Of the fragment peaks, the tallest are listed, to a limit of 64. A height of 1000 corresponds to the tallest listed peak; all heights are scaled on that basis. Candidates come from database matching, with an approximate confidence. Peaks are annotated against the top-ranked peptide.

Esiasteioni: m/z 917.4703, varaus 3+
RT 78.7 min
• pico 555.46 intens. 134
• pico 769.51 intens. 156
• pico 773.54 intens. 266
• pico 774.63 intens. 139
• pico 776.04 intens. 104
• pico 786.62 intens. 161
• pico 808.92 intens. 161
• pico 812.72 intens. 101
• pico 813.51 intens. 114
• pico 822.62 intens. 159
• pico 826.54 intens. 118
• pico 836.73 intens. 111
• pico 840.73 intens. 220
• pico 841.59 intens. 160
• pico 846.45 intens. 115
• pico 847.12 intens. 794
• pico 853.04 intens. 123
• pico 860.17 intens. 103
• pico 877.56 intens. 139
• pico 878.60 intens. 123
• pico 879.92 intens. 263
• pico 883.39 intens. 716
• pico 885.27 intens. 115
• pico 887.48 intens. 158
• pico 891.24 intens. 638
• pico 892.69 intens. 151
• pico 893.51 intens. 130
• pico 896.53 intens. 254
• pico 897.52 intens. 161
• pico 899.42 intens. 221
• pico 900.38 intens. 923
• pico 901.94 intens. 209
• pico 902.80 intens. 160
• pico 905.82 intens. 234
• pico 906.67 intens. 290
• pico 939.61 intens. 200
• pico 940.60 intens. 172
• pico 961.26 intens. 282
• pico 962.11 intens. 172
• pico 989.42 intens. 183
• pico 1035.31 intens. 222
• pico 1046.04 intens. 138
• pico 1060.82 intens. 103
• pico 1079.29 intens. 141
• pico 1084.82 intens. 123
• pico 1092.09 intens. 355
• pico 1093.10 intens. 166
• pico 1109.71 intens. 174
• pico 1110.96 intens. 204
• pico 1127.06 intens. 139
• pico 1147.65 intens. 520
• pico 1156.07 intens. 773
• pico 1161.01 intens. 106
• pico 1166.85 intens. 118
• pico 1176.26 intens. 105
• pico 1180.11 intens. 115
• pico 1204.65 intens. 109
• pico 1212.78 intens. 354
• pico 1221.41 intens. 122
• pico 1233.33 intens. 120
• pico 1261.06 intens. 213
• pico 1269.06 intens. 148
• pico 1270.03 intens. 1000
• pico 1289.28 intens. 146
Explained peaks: none
Call: unknown
Observed mass: 2749.389 Da

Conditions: The sample originates from Mus musculus. Sample details: strain: C57BL/6J; material: soleus muscle; treatment: hindlimb unloading. Digestion of the proteins employed trypsin. Acquisition instrument: LTQ Orbitrap Elite. Fragment tolerance: 0.5 m/z.